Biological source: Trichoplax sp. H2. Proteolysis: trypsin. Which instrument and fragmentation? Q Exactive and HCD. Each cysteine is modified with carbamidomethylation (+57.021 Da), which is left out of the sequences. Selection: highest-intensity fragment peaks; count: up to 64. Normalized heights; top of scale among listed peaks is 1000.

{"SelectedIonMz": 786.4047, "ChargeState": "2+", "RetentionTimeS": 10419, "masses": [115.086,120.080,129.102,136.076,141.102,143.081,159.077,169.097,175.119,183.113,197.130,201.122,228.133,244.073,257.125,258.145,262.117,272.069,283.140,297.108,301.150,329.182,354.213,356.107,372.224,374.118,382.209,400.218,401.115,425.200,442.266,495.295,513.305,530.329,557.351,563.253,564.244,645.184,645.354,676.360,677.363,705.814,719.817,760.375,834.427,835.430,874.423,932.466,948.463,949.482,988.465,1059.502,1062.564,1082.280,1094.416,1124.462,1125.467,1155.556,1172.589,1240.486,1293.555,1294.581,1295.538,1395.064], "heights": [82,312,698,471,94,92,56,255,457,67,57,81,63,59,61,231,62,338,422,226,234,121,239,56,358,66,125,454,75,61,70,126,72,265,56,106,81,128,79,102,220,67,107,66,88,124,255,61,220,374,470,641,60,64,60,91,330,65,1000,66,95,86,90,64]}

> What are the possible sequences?
AATGVLANNDDELIR
ID confidence: 99%

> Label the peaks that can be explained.
m/z 115.086: a2
m/z 143.081: b2
m/z 159.077: internal-TG
m/z 175.119: y1
m/z 258.145: internal-TGV
m/z 283.140: b4-H2O
m/z 301.150: b4
m/z 329.182: internal-ATGV
m/z 372.224: a5
m/z 382.209: b5-H2O
m/z 400.218: b5
m/z 495.295: b6-H2O
m/z 513.305: b6
m/z 530.329: y4
m/z 645.354: y5
m/z 760.375: y6
m/z 874.423: y7
m/z 988.465: y8
m/z 1059.502: y9
m/z 1155.556: y10-NH3
m/z 1172.589: y10
Likely also present: YRNEPDSFDPAINSATTEAVR [z=3] - b4 563.253, y6 676.360, y8 834.427, b9 1124.462